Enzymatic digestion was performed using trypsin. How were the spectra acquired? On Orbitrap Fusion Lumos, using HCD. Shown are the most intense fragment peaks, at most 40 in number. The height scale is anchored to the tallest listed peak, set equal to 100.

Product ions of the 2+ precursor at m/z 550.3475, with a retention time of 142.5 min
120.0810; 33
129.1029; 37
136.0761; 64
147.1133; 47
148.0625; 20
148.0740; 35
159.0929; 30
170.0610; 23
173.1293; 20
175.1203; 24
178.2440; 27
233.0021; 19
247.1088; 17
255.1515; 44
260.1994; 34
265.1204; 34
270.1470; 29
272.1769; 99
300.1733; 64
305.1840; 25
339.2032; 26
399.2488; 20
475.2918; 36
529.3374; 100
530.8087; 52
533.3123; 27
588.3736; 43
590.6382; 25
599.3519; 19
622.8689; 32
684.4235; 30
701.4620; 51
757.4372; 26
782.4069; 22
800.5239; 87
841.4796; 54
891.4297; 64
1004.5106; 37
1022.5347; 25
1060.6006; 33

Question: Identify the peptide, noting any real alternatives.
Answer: WLVLIGISAK - 99%

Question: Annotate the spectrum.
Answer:
mz,ion
129.1029,y1-H2O
147.1133,y1
159.0929,imm(W)
272.1769,a2
300.1733,b2
305.1840,y3
399.2488,b3
475.2918,y5
588.3736,y6
684.4235,y7-NH3
701.4620,y7
800.5239,y8

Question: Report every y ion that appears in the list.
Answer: y1, y3, y5, y6, y7 and y8.